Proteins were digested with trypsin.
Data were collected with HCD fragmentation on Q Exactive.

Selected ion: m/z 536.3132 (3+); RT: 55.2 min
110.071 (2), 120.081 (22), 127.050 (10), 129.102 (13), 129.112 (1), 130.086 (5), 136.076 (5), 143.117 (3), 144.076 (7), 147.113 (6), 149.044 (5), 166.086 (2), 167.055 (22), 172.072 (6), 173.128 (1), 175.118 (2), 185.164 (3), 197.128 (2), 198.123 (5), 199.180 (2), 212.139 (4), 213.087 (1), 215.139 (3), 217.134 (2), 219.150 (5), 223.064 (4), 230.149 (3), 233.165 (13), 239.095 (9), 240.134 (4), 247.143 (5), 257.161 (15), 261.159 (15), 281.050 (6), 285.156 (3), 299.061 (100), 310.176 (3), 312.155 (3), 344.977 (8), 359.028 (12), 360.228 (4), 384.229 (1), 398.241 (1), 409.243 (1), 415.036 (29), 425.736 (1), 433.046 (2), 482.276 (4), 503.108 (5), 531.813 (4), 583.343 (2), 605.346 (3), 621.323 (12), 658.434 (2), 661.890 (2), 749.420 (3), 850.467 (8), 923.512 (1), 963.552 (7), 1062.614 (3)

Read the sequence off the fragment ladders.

Taking the precursor at m/z 536.3132 with its charge of 3+, we get a neutral mass of 1605.918 Da.

y series read C-terminus first; origin at water plus a proton (19.018):
y1 147.113: +128.095 = K
y2 310.176: +163.063 = Y
y3 409.243: +99.067 = V
y5 621.323: +212.080 = tentatively D + P, order unknown
y6 749.420: +128.097 = K
y7 850.467: +101.047 = T
y8 963.552: +113.085 = L/I
y9 1062.614: +99.062 = V
From the end of the y ladder to the whole peptide (MH+): 544.31 = an unread stretch

In the b series, reading runs from the N-terminus and begins at a proton (1.007):
b1 172.072: +171.065 = N with the terminal +57.02
b2 285.156: +113.084 = L/I
b3 398.241: +113.085 = L/I

The complement of y 1062.614 lies 147.08 from b 398.241: F

So far the sequence reads [Carbamidomethyl]-NLLFVLTK<212.080>VYK, with masses in place of the unread parts. Leu and Ile weigh the same, so both are written L.

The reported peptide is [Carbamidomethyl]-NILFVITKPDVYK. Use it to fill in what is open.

Gap 212.080 -> PD (212.080)
Whole peptide: calculated 1605.913 Da, measured 1605.918.

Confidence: very likely
Ions assigned: 147.113: y1, 310.176: y2, 409.243: y3, 621.323: y5, 749.420: y6, 850.467: y7, 425.736: y7^2, 963.552: y8, 482.276: y8^2, 1062.614: y9, 531.813: y9^2, 605.346: y10^2, 661.890: y11^2, 172.072: b1, 285.156: b2, 398.241: b3, 129.102: y1-H2O, 130.086: y1-NH3, 144.076: a1, 257.161: a2, 312.155: internal-PDV, 360.228: internal-LFV, 120.081: immonium F, 136.076: immonium Y